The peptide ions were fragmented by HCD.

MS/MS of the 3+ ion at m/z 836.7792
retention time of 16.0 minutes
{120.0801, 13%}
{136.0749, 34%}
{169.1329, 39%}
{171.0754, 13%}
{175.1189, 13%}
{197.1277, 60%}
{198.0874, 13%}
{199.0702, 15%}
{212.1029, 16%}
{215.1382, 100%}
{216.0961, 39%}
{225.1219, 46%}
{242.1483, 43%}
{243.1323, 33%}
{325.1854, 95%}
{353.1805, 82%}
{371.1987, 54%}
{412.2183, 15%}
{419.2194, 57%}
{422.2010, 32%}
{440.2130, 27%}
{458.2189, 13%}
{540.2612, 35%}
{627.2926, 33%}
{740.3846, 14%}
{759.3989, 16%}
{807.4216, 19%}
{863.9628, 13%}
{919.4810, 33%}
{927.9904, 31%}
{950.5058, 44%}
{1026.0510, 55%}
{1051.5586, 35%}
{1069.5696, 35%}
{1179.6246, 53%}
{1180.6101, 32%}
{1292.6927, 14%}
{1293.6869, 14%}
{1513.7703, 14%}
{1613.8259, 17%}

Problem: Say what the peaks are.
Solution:
136.0749 imm. Y
169.1329 int(PV-CO)
175.1189 y1
197.1277 int(PV)
198.0874 int(QS-H2O)
215.1382 a2
216.0961 int(QS)
225.1219 b2-H2O
242.1483 int(LQ)
243.1323 b2
325.1854 int(PVQ)
353.1805 b3-H2O
371.1987 b3
412.2183 int(QSPV)
419.2194 y7^2
440.2130 b4-H2O
458.2189 b4
540.2612 y4
627.2926 y5
740.3846 y6
807.4216 y14^2
863.9628 y15^2
919.4810 y16-NH3^2
927.9904 y16^2
950.5058 y8
1026.0510 y18^2
1051.5586 y9
1069.5696 y19^2
1179.6246 y10
1292.6927 y11
1293.6869 y11+i
1613.8259 y14

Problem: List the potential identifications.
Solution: ELQSPVQLTGYIQTLPLSHNNR, 0.99

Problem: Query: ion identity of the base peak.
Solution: m/z 215.1382 corresponds to a2, i.e. the first 2 residues (EL), charge 1+, minus CO.

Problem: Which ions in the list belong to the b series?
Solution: b2, b3 and b4.